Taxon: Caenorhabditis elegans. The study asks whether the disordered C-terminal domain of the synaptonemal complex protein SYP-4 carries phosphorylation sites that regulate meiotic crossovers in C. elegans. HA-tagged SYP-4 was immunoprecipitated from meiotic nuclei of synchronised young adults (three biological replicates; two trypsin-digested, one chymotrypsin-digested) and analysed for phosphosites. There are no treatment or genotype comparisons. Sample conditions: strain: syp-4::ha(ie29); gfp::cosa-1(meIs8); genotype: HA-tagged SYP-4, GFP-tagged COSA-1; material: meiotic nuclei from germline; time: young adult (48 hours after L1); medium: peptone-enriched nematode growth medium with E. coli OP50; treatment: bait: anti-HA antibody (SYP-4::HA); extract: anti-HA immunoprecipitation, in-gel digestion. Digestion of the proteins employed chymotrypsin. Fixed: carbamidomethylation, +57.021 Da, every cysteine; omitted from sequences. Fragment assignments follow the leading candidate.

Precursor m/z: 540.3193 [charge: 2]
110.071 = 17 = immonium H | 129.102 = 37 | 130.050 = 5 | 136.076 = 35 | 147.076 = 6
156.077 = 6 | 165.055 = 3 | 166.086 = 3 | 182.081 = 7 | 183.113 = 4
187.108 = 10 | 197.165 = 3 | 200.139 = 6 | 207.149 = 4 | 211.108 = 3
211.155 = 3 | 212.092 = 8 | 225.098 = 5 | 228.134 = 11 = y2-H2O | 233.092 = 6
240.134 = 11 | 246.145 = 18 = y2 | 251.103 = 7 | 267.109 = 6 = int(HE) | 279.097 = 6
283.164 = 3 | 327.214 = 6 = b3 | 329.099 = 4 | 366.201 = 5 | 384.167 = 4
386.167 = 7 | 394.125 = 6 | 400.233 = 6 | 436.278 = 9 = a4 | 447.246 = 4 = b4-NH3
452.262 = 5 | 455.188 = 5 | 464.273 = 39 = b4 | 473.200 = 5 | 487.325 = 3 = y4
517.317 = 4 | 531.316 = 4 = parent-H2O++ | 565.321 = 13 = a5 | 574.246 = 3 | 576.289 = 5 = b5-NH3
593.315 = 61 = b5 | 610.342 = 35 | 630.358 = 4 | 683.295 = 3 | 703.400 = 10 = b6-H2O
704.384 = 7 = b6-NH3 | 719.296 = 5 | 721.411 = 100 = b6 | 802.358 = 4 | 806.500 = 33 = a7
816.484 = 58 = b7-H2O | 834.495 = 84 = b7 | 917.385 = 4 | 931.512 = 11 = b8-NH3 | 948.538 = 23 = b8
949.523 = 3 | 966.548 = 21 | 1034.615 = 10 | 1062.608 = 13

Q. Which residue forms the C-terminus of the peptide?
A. L/I (leucine or isoleucine).

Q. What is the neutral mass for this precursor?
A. 1078.624 Da. Working: subtract the proton mass 1.00728 from the m/z, then multiply by 2.

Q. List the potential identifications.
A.
  RVAHEKINL: high, 99%

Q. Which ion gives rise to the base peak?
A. The signal at m/z 721.411 corresponds to b6, namely the first 6 residues (RVAHEK), charge 1+.